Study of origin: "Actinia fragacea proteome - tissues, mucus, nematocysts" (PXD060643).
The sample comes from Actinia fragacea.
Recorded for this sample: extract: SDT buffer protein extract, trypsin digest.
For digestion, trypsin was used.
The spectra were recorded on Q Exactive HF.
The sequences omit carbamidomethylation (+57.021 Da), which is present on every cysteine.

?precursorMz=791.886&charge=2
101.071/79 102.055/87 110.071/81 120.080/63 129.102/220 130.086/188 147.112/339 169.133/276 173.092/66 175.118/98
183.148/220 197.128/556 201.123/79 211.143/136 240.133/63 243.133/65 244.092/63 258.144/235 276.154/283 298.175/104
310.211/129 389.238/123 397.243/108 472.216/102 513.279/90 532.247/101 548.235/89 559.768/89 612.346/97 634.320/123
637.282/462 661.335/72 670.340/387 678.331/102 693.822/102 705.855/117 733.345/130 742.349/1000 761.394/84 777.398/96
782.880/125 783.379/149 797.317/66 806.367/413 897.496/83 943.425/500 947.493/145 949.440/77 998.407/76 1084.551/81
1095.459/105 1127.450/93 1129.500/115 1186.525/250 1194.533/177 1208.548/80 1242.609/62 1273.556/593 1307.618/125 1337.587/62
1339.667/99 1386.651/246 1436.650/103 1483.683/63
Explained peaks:
- E immonium, 102.055
- H immonium, 110.071
- y1-H2O, 129.102
- y1-NH3, 130.086
- y1, 147.112
- a2, 169.133
- internal-PI-CO, 183.148
- b2, 197.128
- internal-IS, 201.123
- internal-PI, 211.143
- internal-LE, 243.133
- y2-H2O, 258.144
- y2, 276.154
- internal-PIS, 298.175
- b3, 310.211
- y3, 389.238
- b4, 397.243
- y8²⁺, 472.216
- b10²⁺, 532.247
- y5, 634.320
- y11²⁺, 637.282
- internal-PISGWH, 678.331
- y12²⁺, 693.822
- y13-H2O²⁺, 733.345
- y13²⁺, 742.349
- b7, 777.398
- p-H2O²⁺, 782.880
- p-H2O²⁺+i, 783.379
- y7, 806.367
- y8, 943.425
- b9, 949.440
- y9, 1129.500
- y10, 1186.525
- b11, 1194.533
- y11, 1273.556
- b12, 1307.618
- y12, 1386.651
- b13, 1436.650
- y13, 1483.683
Proposed sequence: VPISGWHGDNMLEK (prob. 99%)
Modified residues: none | Matched intensity: 78% | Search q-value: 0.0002 | Cleavage: one end was not made by the enzyme | Residues the ladder does not order: G8-D9